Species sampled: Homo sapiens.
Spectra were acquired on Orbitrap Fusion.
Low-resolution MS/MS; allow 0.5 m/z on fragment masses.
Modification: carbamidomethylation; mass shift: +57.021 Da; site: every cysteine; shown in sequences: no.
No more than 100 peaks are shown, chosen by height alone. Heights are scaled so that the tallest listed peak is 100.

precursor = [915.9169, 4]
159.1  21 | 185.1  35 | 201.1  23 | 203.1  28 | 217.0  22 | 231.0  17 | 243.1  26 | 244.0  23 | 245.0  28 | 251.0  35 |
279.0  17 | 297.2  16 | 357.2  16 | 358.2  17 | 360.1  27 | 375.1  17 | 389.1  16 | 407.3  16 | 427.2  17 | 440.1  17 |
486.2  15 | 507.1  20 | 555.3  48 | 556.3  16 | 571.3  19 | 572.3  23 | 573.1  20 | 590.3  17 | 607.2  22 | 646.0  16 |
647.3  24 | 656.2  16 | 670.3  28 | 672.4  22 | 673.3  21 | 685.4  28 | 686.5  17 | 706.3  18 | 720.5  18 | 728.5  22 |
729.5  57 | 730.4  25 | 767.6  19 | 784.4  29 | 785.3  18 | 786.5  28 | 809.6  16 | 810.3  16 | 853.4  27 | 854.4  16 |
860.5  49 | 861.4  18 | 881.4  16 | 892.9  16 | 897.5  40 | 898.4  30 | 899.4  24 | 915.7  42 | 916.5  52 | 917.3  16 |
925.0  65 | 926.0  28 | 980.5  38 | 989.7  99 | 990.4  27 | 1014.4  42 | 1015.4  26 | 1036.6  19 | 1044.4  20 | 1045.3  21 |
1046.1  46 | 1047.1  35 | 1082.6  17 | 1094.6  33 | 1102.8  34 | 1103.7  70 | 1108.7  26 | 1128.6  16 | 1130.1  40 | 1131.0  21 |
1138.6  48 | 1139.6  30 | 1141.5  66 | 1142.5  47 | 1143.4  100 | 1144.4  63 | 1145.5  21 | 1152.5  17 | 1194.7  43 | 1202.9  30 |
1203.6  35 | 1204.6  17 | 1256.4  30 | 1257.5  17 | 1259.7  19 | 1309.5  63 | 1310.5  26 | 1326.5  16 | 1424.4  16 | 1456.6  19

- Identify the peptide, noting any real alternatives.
  K[+8.0142]ADYQAVDDEIEANLEEFDISEDDIDDGFR[+10.0083]R[+10.0083]
Estimated confidence: 0.99

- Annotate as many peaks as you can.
  - 185.1: y1+
- 486.2: b4+
- 555.3: y4+
- 556.3: y4+ iso1
- 572.3: b10++
- 670.3: y5+
- 685.4: b6+
- 784.4: b7+
- 860.5: y14++
- 881.4: b8-H2O+ or y7-NH3+
- 925.0: y15++
- 989.7: y16++
- 1014.4: b9+
- 1015.4: b9+ iso1
- 1045.3: b18++
- 1046.1: y17++
- 1102.8: y18++ or b19++
- 1128.6: y9+
- 1138.6: y19++
- 1143.4: b10+
- 1144.4: b10+ iso1
- 1202.9: y20++ or b21++
- 1256.4: b11+
- 1259.7: y21++
- 1326.5: y11-H2O+
- 1456.6: b13+

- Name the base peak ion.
  Assignment for m/z 1143.4: b10+, i.e. the first 10 residues (KADYQAVDDE), charge 1+.

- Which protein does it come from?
  Calpain-2 catalytic subunit (CAPN2, P17655), residues 506 to 536.